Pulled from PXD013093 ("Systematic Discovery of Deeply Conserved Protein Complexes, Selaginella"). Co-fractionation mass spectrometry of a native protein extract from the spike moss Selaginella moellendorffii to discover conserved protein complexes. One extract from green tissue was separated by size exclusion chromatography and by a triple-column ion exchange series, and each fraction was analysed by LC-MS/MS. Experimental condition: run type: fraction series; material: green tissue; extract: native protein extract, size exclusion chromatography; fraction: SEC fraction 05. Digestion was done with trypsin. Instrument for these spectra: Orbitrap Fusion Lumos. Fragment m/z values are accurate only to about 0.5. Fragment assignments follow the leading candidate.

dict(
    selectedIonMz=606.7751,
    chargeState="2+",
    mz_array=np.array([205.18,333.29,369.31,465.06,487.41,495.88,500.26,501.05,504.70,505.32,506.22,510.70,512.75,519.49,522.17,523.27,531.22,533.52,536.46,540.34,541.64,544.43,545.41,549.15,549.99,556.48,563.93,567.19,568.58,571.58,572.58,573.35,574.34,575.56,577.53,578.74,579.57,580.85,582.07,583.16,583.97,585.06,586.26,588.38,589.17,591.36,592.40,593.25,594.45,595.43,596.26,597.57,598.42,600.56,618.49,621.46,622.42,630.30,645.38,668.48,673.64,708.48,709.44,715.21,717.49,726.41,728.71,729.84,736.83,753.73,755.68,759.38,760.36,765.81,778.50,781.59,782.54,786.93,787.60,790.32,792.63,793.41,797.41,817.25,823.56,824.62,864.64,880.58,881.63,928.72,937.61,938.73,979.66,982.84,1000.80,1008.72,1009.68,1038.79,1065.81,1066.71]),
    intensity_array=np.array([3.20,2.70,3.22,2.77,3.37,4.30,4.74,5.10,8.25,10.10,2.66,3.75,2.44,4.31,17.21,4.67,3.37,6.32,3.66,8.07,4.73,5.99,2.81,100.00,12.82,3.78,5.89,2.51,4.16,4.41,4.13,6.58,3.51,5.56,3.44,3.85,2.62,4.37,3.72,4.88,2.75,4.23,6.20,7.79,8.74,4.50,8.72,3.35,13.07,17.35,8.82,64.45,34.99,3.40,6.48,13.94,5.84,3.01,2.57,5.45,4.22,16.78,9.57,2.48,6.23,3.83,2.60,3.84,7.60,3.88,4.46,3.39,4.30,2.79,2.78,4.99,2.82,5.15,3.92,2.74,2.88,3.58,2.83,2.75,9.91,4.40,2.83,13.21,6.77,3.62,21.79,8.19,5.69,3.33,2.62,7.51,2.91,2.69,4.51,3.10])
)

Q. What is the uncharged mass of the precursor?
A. It comes to 1211.536 Da, via (m/z − 1.00728) × 2.

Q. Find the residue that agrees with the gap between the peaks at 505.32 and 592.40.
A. The residue mass of serine (S) is 87.03, which matches the gap of 87.08.

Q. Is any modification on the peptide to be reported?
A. The answer is no.

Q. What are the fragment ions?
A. 597.57 precursor-H2O++, 937.61 y8, 708.48 y5, 621.46 y4, 880.58 y7, 505.32 b6, 823.56 y6, 709.44 y5 isotope, 592.40 b7, 938.73 y8 isotope, 881.63 y7 isotope, 622.42 y4 isotope, 824.62 y6 isotope, 487.41 b6-H2O, 593.25 b7 isotope, 205.18 b2, 333.29 b4, 506.22 b6 isotope

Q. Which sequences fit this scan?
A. FGAGGDSPWYR 99%